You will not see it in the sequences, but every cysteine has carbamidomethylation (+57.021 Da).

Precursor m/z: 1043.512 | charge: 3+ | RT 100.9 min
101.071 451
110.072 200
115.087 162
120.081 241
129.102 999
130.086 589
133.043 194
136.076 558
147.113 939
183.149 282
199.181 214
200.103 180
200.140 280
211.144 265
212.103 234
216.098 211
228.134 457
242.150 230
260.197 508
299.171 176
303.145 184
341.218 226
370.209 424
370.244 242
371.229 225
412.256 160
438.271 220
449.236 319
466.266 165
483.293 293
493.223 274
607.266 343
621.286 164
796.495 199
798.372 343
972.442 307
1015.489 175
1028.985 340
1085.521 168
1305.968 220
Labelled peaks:
147.11 → y1
449.24 → y4
621.29 → y6
370.21 → b4
483.29 → b5
129.10 → y1-H2O
130.09 → y1-NH3
466.27 → b5-NH3
115.09 → a2
299.17 → int. AIN
341.22 → int. INL
412.26 → int. AINL
101.07 → imm. Q
120.08 → imm. F
133.04 → imm. C(cam)
136.08 → imm. Y
Putative peptide: AAINLIQYTKDPIQESLTSFCNGDTNSK [tentative]

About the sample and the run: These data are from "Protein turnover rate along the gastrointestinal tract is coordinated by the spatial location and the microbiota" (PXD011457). The analysed material came from Mus musculus. Conditions of this sample: fraction: SAX fraction pH 3. The protease used was trypsin. The technique used to fragment the peptides was HCD.